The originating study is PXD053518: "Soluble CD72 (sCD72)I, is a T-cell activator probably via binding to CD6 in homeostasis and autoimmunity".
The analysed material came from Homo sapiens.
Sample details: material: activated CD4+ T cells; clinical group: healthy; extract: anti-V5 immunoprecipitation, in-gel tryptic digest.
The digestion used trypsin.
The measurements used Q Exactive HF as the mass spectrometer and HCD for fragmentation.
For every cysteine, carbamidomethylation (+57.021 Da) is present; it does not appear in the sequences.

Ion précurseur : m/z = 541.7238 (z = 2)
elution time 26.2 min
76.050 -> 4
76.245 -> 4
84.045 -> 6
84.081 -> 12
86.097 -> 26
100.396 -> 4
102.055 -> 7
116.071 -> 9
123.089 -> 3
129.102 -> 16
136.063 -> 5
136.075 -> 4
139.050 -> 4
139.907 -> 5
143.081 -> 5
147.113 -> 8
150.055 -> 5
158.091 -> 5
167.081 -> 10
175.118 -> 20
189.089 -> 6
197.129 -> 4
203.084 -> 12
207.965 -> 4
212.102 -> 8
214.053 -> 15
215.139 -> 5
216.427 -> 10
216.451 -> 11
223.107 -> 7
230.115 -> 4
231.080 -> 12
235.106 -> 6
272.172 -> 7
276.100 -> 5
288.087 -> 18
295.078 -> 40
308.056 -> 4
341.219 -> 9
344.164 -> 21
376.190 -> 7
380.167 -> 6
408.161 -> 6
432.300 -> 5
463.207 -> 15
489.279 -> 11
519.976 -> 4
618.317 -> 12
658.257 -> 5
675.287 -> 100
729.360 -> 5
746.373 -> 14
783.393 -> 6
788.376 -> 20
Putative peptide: M[+15.9949]M[+15.9949]IPDCQR (0.98)
Modified residues: oxidation on M1 and oxidation on M2; Monoisotopic mass: 1081.4355 Da; Error: -2.2 ppm; Intensity explained: 48%; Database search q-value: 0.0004; Protein match: Tubulin-specific chaperone A (TBCA, O75347); Order not fixed by the main ion series: P4-D5, C6-Q7
Fragment assignments: 84.045 imm Q-NH3 | 86.097 imm L/I | 158.091 y1-NH3 | 175.118 y1 | 231.080 b2-CH4SO | 295.078 b2 | 344.164 b3-CH4SO | 380.167 a3 | 408.161 b3 | 463.207 y3 | 658.257 y5-NH3 | 675.287 y5 | 788.376 y6